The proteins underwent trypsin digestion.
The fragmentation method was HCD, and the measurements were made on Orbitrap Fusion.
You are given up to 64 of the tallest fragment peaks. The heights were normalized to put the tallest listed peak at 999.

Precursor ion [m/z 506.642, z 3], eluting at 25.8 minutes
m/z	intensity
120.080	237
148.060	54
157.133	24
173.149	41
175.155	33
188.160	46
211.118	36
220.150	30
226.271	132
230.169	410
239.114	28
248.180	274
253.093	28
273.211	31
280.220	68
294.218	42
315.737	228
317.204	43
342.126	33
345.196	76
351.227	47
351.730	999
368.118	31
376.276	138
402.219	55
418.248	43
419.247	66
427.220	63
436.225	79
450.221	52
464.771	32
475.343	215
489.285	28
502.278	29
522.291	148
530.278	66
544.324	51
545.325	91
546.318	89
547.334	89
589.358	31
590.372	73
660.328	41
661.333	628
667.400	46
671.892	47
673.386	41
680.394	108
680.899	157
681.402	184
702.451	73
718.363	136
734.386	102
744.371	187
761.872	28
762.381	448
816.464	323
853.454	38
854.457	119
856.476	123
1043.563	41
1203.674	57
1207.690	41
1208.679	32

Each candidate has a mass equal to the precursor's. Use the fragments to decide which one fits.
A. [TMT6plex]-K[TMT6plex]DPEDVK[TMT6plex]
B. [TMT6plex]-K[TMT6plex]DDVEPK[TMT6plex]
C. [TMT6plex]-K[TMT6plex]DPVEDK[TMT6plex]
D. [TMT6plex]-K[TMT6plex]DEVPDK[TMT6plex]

Chosen: A ([TMT6plex]-K[TMT6plex]DPEDVK[TMT6plex]).

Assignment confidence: 0.99
What each peak is: whole tag = 230.17; b1++ = 294.22; DPE internal = 342.13; b2++ = 351.73; y1 = 376.28; b4++ = 464.77; y2 = 475.34; b5++ = 522.29; y3 = 590.37; b2 = 702.45; y5 = 816.46; b5 = 1043.56